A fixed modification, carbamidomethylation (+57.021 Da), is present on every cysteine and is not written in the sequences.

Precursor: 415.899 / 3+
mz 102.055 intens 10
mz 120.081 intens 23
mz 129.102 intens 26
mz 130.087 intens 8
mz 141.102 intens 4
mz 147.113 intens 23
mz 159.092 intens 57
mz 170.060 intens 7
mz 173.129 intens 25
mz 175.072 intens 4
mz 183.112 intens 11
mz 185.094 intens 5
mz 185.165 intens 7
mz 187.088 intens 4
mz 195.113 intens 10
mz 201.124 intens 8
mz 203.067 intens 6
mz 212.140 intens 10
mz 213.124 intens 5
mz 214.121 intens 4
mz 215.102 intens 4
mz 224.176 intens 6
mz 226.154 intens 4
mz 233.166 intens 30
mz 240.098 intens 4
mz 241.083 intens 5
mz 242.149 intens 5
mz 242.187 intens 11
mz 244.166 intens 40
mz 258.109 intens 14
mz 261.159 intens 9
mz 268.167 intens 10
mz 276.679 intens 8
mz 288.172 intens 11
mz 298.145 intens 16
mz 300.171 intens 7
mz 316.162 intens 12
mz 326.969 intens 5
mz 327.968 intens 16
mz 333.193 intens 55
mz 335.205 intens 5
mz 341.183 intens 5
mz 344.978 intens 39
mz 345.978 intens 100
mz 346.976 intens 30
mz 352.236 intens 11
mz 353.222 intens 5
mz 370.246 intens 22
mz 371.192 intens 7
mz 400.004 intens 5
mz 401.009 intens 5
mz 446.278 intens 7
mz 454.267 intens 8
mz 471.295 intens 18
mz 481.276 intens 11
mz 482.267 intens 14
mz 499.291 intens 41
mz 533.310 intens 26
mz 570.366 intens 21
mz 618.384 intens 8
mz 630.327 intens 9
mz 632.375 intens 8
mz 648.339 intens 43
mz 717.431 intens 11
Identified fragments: 147.113 = y1 +K, 333.193 = y2 +W, 446.278 = y3 +L, 533.310 = y4 +S, 648.339 = y5 +D, 242.187 = b2 +KL, 370.246 = b3 +Q, 499.291 = b4 +E, 129.102 = y1-H2O, 130.087 = y1-NH3, 630.327 = y5-H2O, 224.176 = b2-H2O, 352.236 = b3-H2O, 353.222 = b3-NH3, 481.276 = b4-H2O, 482.267 = b4-NH3, 471.295 = a4, 371.192 = int. LQE, 102.055 = Imm-E, 159.092 = Imm-W
Assignment: KLQEVDSLWK (confident, 99%)
Chemical formula: C57H92N14O17
Calculated monoisotopic mass: 1244.6765 Da
Explained intensity: 41%
Bond coverage: 8 of 9
Source protein: Nucleolar protein 58 (NOP58, Q9Y2X3)
Taxon: Homo sapiens
Order taken from the database: K1-L2

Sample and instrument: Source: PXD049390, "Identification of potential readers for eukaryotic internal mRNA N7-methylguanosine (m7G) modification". Organism of origin: Homo sapiens. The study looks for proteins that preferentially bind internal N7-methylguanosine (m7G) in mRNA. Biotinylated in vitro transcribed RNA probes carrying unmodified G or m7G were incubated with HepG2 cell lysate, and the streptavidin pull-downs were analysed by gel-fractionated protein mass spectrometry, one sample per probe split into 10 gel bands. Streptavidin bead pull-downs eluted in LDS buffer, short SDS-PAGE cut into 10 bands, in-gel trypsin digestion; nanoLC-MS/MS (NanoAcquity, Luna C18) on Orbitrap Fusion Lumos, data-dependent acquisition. The peptides result from digestion with trypsin. Note that the instrument was Orbitrap Fusion Lumos.